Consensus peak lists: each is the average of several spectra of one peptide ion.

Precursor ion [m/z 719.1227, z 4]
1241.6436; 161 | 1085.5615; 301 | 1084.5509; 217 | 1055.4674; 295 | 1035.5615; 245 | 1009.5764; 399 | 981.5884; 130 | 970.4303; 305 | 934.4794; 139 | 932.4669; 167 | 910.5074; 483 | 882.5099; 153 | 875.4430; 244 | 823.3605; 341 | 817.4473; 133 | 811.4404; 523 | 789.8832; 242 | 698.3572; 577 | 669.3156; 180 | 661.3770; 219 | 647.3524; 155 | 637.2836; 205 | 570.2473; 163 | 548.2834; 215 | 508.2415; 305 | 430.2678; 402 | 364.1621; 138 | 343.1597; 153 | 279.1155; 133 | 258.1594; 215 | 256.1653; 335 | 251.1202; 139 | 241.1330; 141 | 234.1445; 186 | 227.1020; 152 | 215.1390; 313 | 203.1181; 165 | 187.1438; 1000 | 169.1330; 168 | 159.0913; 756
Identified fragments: 234.1445 = y2, 430.2678 = y4, 508.2415 = y13+++, 698.3572 = b6, 811.4404 = b7, 910.5074 = b8, 1009.5764 = b9, 882.5099 = a8, 981.5884 = a9, 159.0913 = W immonium
Putative IDs:
1) RLQNADLVVWVGPEMEAFMQ[Deamidated]KPVSK 0.85
Mods: deamidation on Q20 | Molecular formula: C129H205N33O37S2 | Explained intensity: 36% | Protein match: High-affinity zinc uptake system protein ZnuA (znuA, P39172) | Organism: Escherichia coli | Order taken from the database: R1-D6, W10-G12, P13-K21, P22-V23, S24-K25

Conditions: organism=Escherichia coli. The experiment used HCD for fragmentation.